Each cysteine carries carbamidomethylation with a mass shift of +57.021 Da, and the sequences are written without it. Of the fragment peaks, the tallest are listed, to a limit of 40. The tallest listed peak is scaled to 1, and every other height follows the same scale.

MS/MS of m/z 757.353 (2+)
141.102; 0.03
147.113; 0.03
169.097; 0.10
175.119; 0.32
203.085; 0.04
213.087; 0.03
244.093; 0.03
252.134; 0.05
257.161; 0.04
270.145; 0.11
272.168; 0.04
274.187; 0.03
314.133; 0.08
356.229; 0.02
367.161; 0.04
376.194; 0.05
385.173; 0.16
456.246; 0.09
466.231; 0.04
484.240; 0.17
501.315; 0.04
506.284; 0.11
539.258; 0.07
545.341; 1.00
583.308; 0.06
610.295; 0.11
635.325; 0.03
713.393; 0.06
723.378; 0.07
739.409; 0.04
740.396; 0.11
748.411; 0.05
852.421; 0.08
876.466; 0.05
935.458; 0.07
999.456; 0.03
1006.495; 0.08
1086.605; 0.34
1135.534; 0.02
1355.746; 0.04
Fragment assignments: y1 +R = 175.119; y3 +SN = 376.194; y4 +Y = 539.258; y5 +A = 610.295; y6 +L = 723.378; y7 +E = 852.421; y8 +M(ox) = 999.456; y8-CH4SO = 935.458; y9-CH4SO = 1006.495; y10-CH4SO = 1135.534
Matches:
#1 LSNEAM(ox)ELAYSNR 99%
Modifications: oxidation on M6
Chemical formula: C62H100N18O24S
Theoretical neutral mass: 1512.6879 Da
Cleavages seen: 7 of 12
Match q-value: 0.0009
Precursor neutral mass: 1512.691 Da

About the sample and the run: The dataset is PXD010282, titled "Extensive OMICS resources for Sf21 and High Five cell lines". The study's record names Spodoptera frugiperda and Trichoplusia ni. Sample conditions: strain: Sf21; material: cells; extract: tryptic peptides, high pH reversed-phase prefractionated; method: MaxQuant Andromeda peak list, HCD FTMS. The digest was prepared with trypsin. Peaks come from MaxQuant's processed lists, in which most multiply charged fragments are given as 1+.